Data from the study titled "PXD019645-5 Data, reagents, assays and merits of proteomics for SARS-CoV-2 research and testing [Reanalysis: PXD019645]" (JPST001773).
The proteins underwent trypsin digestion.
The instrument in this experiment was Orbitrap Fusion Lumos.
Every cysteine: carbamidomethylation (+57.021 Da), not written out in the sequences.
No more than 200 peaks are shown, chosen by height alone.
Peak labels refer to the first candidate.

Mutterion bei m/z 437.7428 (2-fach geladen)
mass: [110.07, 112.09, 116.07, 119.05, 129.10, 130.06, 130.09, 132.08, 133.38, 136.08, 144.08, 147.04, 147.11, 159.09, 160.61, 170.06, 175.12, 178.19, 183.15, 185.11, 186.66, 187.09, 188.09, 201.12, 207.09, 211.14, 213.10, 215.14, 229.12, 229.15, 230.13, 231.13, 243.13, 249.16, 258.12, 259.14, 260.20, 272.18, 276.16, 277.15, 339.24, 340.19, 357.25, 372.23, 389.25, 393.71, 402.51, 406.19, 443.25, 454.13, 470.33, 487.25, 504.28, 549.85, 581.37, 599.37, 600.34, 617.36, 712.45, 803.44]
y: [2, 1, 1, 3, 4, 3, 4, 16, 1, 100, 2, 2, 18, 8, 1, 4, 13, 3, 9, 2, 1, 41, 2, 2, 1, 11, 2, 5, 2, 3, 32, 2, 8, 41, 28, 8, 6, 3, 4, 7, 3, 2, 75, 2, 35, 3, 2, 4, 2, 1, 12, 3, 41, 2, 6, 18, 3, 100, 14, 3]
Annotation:
175.12 y1
276.16 y2
389.25 y3
504.28 y4
617.36 y5
803.44 y6
258.12 b2
259.14 y2-NH3
372.23 y3-NH3
487.25 y4-NH3
600.34 y5-NH3
393.71 y6-NH3^2+
230.13 a2
443.25 internal-LDIT
112.09 immonium R-NH3
159.09 immonium W
231.13 a2 13C
Best match: AWLDITR, probability 0.99
Chemical formula: C40H63N11O11
Monoisotopic mass: 873.4709 Da
Cleavages seen: 6 of 6
Residues the ladder does not order: none